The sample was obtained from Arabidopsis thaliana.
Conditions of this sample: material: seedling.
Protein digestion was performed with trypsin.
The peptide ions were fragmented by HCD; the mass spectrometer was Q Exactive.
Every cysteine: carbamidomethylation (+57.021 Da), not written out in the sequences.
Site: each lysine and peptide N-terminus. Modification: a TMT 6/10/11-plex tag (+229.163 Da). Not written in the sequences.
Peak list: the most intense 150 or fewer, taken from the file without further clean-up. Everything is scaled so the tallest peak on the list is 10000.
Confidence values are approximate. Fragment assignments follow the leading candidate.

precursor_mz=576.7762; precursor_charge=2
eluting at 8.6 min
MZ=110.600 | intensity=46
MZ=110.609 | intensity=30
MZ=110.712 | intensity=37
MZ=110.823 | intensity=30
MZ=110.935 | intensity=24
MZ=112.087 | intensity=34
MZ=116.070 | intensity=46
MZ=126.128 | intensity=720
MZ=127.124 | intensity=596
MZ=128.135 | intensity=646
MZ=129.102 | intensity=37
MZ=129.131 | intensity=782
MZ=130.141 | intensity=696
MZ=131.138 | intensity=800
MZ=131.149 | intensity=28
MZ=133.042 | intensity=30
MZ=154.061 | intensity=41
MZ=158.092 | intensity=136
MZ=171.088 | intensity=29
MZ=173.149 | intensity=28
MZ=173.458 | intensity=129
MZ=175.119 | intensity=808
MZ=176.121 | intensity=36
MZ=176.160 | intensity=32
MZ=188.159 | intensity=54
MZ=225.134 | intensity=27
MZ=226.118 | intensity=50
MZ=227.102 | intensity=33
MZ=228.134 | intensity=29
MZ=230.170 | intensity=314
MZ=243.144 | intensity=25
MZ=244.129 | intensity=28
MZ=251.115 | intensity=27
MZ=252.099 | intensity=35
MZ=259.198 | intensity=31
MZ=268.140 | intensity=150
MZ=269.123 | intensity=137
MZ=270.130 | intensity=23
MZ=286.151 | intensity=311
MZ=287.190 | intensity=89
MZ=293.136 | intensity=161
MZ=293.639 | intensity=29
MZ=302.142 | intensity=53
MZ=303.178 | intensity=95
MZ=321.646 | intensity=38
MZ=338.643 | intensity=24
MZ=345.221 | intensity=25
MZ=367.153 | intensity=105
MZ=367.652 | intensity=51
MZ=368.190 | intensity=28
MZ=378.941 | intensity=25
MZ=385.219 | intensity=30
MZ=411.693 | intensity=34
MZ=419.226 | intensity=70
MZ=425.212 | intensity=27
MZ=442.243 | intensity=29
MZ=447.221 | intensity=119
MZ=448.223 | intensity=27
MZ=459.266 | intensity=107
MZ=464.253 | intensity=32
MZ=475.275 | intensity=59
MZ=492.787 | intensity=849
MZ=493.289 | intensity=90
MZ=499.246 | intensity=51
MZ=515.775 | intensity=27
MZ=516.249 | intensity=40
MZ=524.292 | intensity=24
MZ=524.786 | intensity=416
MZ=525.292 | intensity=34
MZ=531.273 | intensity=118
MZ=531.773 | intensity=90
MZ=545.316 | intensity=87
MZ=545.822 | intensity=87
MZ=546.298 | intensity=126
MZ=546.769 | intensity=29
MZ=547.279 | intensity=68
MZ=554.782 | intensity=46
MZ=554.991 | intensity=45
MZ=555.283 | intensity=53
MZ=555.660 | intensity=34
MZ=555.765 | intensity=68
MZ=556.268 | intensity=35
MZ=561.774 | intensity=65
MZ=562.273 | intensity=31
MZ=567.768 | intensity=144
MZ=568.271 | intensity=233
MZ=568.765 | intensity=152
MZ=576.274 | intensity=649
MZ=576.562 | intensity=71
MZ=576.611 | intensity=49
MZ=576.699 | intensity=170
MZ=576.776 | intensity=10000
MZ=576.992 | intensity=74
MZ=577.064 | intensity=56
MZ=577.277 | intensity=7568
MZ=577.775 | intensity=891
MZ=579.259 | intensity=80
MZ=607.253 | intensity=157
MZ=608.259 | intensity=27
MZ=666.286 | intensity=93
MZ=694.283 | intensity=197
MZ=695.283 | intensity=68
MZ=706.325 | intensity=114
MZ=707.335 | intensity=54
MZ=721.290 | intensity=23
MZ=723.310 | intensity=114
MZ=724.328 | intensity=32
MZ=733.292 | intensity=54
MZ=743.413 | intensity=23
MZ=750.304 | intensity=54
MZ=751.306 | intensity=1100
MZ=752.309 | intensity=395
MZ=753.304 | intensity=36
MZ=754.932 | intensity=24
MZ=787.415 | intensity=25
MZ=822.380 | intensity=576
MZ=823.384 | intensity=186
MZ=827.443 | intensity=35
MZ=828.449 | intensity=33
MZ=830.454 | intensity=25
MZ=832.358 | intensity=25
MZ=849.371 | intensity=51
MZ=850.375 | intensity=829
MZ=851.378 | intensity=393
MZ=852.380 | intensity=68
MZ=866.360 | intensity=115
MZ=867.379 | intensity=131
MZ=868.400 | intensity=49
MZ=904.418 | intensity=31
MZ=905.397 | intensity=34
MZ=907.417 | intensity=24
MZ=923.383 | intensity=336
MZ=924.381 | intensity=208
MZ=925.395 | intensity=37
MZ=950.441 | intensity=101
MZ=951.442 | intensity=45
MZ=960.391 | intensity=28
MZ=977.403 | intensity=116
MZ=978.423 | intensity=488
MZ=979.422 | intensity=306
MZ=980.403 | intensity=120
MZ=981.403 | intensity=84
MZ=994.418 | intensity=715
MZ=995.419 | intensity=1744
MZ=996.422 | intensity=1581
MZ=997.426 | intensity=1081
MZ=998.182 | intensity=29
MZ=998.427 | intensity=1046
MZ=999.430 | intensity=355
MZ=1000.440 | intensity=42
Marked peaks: 175.119: y(1) | 303.178: y(2) | 459.266: y(4) | 546.298: y(5) | 706.325: y(6) | 866.360: y(7) | 287.190: b(1) | 447.221: b(2) | 607.253: b(3) | 694.283: b(4) | 751.306: b(5) | 850.375: b(6) | 978.423: b(7) | 158.092: y(1)-NH3 | 286.151: y(2)-NH3 | 385.219: y(3)-NH3 | 442.243: y(4)-NH3 | 733.292: b(5)-H2O | 832.358: b(6)-H2O | 259.198: a(1) | 419.226: a(2) | 579.259: a(3) | 666.286: a(4) | 723.310: a(5) | 822.380: a(6) | 950.441: a(7) | 567.768: prec-H2O^2 | 576.776: prec^2 | 226.118: int. SGV-H2O | 244.129: int. SGV | 112.087: Imm-R-NH3 | 133.042: Imm-C(cam) | 230.170: whole tag | 126.128: tag reporter | 127.124: tag reporter | 128.135: tag reporter | 129.131: tag reporter | 130.141: tag reporter | 131.138: tag reporter | 131.149: tag reporter | 176.121: y(1) M+1 | 448.223: b(2) M+1 | 577.277: prec^2 M+1 | 577.775: prec^2 M+2 | 608.259: b(3) M+1 | 695.283: b(4) M+1 | 707.335: y(6) M+1 | 752.309: b(5) M+1 | 823.384: a(6) M+1 | 851.378: b(6) M+1 | 852.380: b(6) M+2 | 951.442: a(7) M+1 | 979.422: b(7) M+1
Call: GCCSGVQR
ID confidence: 0.99
Runners-up: none close
Modified residues: only the fixed ones | Formula: C41[13C]4H78N15[15N]O15S2 | Calculated monoisotopic mass: 1151.5379 Da | Precursor error: -0.0 ppm | Share of listed intensity explained: 69% | Species: Arabidopsis thaliana | Neutral mass: 1151.538 Da | Order not shown by the fragments: none